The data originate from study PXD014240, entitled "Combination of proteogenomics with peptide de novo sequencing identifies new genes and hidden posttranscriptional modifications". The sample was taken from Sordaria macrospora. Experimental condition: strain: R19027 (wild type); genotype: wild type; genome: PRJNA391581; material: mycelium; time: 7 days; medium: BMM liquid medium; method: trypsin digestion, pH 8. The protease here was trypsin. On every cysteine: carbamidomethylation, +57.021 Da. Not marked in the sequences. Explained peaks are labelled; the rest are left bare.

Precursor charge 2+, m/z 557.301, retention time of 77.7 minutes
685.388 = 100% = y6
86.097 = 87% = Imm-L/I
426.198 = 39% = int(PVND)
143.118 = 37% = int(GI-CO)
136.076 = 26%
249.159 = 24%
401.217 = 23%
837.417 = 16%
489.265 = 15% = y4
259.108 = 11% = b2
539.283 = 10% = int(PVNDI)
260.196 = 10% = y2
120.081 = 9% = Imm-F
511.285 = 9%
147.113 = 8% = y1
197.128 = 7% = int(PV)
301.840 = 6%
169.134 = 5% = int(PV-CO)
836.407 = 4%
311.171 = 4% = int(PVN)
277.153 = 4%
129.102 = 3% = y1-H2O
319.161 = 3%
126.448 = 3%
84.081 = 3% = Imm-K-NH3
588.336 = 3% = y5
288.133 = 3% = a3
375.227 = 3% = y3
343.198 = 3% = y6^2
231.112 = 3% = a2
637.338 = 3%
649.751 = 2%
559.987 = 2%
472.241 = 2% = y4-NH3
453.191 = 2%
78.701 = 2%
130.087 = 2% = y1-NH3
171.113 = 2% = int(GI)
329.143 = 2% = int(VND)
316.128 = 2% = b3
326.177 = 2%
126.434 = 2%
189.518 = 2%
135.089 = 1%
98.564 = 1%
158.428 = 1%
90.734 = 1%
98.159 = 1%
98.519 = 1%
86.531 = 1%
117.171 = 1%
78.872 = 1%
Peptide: [Gln->pyro-Glu]-QFGIPVNDIK
Assignment confidence: near certain
Molecular formula: C52H80N12O15
Calculated monoisotopic mass: 1112.5866 Da
Explained intensity: 72%
Bond coverage: 8 of 9
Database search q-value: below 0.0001
Precursor neutral mass: 1112.587 Da